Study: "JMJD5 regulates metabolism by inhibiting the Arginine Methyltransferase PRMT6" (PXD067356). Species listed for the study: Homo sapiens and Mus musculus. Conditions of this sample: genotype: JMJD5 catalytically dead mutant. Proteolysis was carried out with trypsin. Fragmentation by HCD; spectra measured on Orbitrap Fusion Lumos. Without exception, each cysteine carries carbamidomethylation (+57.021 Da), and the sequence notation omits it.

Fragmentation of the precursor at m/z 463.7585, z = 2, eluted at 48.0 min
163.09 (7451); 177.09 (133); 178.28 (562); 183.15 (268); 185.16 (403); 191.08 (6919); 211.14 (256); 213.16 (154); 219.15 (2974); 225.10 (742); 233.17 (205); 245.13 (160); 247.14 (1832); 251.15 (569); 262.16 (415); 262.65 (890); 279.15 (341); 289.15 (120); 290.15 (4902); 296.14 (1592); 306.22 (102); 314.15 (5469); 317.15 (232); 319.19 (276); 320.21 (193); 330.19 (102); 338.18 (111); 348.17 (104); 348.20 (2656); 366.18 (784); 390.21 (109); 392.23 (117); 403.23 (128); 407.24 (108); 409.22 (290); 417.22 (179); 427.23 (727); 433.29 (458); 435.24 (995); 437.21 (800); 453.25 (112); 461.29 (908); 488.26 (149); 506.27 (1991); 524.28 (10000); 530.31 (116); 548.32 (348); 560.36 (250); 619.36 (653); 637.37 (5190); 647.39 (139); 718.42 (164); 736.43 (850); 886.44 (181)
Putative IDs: {"[Carbamyl]-FVIPLHSA": 0.90}
PTMs: carbamylation on the N-terminus; Formula: C44H67N11O11; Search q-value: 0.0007; Measured neutral mass: 925.502 Da; Residues whose order the peaks leave open: S7-A8
Annotated peaks: y2 177.09, y3 314.15, y4 427.23, y5 524.28, y5(2+) 262.65, y6 637.37, y6(2+) 319.19, y7 736.43, b1 191.08, b2 290.15, b3 403.23, y3-18 296.14, y4-18 409.22, y5-18 506.27, y6-18 619.36, y7-18 718.42, a1 163.09, a2 262.16, IP-28 internal 183.15, VI-28 internal 185.16, IP internal 211.14, VI internal 213.16, HS internal 225.10, LH internal 251.15, LHS internal 338.18, PLH internal 348.20, PLHS internal 435.24, IPLH internal 461.29